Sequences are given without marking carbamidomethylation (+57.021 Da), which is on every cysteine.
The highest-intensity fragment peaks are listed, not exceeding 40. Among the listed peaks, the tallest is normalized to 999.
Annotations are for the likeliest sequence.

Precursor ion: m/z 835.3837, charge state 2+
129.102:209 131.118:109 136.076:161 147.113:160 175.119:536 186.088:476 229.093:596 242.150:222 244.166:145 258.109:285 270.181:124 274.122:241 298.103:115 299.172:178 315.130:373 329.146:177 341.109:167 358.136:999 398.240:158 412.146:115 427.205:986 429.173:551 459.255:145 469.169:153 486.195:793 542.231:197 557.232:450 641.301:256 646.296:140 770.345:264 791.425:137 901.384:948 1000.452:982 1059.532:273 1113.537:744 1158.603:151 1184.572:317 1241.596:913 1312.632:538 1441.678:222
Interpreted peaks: y1 +R at 175.12, y3 +HD at 427.21, y4 +D at 542.23, y5 +V at 641.30, y6 +E at 770.35, y7 +M at 901.38, y8 +V at 1000.45, y9 +L at 1113.54, y10 +A at 1184.57, y11 +G at 1241.60, y12 +A at 1312.63, y13 +E at 1441.68, b2 +[Carbamyl]-GQ at 229.09, b3 +E at 358.14, b4 +A at 429.17, b5 +G at 486.20, b6 +A at 557.23, b3-NH3 at 341.11, b4-NH3 at 412.15, b5-NH3 at 469.17, int GAL at 242.15, int QE at 258.11, int QEA at 329.15
Interpretation: [Carbamyl]-GQEAGALVMEVDHDR, 99%
Mods: carbamylation on the N-terminus; Calculated mass: 1668.7526 Da; Bond coverage: 12 of 14; Protein: Ankyrin repeat domain-containing protein 13D (ANKRD13D, Q6ZTN6); Protein positions: 179-193; Taxon: Homo sapiens

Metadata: Species: Homo sapiens. Sample conditions: clinical group: histologically normal; time: adult; material: CD4+ T cells; extract: basic reversed-phase peptide fractionation; method: basic reversed-phase fractionation, LTQ Orbitrap Elite; fraction: 24. Proteins were digested with trypsin. Frag. method: HCD.